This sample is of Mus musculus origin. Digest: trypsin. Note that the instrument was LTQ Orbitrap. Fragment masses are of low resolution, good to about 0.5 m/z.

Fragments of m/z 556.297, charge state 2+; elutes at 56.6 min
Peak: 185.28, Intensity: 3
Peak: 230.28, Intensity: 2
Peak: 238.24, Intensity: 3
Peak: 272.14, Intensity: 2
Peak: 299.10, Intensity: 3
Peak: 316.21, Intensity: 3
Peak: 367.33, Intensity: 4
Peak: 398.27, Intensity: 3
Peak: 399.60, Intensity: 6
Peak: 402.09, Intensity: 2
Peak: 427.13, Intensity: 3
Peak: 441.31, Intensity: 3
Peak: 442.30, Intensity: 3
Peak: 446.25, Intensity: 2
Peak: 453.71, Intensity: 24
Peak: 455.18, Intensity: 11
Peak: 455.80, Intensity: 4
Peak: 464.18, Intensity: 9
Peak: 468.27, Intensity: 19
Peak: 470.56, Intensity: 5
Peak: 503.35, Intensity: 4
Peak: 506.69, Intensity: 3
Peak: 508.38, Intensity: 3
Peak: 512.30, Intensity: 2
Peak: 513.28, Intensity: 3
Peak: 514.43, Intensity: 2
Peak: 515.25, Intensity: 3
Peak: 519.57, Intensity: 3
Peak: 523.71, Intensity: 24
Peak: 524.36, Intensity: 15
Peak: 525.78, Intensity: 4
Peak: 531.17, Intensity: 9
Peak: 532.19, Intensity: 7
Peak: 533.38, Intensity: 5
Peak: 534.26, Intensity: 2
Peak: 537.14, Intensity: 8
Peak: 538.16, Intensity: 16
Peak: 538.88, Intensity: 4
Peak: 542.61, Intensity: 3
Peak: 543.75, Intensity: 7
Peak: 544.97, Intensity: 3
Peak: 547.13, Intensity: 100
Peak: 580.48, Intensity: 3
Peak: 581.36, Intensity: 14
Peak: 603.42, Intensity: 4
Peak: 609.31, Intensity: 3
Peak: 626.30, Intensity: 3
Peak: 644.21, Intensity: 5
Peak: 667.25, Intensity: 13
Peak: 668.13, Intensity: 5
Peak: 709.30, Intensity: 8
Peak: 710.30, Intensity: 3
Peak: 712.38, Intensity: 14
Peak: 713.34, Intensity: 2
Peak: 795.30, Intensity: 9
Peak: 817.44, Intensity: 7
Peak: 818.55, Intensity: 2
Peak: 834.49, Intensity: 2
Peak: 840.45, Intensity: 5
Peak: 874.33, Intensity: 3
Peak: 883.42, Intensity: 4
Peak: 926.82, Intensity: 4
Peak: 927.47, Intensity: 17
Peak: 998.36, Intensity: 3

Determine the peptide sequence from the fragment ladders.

Precursor at m/z 556.297 and 2+, hence neutral mass 1110.579 Da.

Starting from water plus a proton (19.018), the y series reads from the C-terminus:
y? 238.24: +219.22 = a gap of unknown composition
y? 367.33: +129.09 = E
y? 468.27: +100.94 = T
y? 581.36: +113.09 = L/I
y? 712.38: +131.02 = M
y? 840.45: +128.07 = K/Q
y? 927.47: +87.02 = S
From the last y ion to the whole peptide (MH+): 184.12 = a gap consistent with A + L/I, or P + S

Here is the b series, read from the N-terminus and starting from a proton (1.007):
b2 185.28: +184.27 = a gap consistent with A + L/I, or P + S
b3 272.14: +86.86 = S
b5 531.17: +259.03 = a gap consistent with C(+57.02) + V, or K/Q + M

Reading, N- to C-terminus: <184.27>S(K/Q)MLTE<219.22> (unresolved stretches are given as masses). Each L may be isoleucine.

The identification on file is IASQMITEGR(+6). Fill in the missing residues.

184.27 = IA (calculated 184.121)
219.22 = GR(+6) (calculated 219.143)
Whole peptide: calculated 1110.580 Da, measured 1110.579.

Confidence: 0.99
Peaks accounted for:
185.28 → b2
238.24 → y2
272.14 → b3
367.33 → y3
455.18 → y8-H2O++
464.18 → y8++
468.27 → y4
513.28 → b5-H2O
531.17 → b5
547.13 → precursor-H2O++
581.36 → y5
626.30 → b6-H2O
712.38 → y6
713.34 → y6 isotope
840.45 → y7
927.47 → y8